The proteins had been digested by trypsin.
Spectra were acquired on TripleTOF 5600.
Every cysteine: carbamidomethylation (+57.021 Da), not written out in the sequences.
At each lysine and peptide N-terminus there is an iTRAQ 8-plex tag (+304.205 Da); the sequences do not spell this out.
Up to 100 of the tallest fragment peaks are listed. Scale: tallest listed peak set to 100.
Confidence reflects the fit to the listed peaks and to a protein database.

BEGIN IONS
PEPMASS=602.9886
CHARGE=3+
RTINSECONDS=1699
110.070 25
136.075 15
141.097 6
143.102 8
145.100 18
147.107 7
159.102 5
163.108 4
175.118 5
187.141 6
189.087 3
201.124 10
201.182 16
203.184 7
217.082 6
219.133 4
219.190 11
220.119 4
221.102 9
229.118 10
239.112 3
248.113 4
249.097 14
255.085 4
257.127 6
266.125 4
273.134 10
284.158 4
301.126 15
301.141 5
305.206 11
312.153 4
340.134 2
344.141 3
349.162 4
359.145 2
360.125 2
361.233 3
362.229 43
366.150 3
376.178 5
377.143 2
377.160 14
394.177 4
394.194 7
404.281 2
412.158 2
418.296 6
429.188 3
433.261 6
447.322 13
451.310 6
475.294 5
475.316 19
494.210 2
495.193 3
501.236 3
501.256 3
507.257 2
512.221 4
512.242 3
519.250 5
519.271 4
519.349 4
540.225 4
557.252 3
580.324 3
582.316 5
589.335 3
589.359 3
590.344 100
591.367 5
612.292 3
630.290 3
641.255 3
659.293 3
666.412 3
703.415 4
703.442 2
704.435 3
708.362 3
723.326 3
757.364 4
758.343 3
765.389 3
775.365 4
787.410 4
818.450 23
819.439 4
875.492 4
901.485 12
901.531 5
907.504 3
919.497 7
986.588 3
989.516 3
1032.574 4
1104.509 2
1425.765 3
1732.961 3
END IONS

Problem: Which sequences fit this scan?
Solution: GLDIDTIQQHYTV, firm

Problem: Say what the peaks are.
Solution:
590.344  b(3)
362.229  b(1)
110.070  immonium H
818.450  b(5)
475.316  b(2)
136.075  immonium Y
301.126  HY internal
447.322  a(2)
901.485  b(6)-18
201.124  y(2)-18
273.134  HY-28 internal
229.118  LD internal
919.497  b(6)
217.082  DT internal
519.250  y(4)
219.133  y(2)
266.125  QH internal
1032.574  b(7)
757.364  y(6)-18
775.365  y(6)
189.087  DT-28 internal
630.290  y(5)-17
758.343  y(6)-17
344.141  DID internal
429.188  QHY internal
501.236  y(4)-18
1425.765  b(10)
989.516  y(8)
1104.509  y(9)
703.442  b(4)

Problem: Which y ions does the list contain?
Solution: y2, y4, y6, y8 and y9.

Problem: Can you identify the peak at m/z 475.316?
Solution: Peak m/z 475.316 -> b(2): the first 2 residues (GL), charge 1+.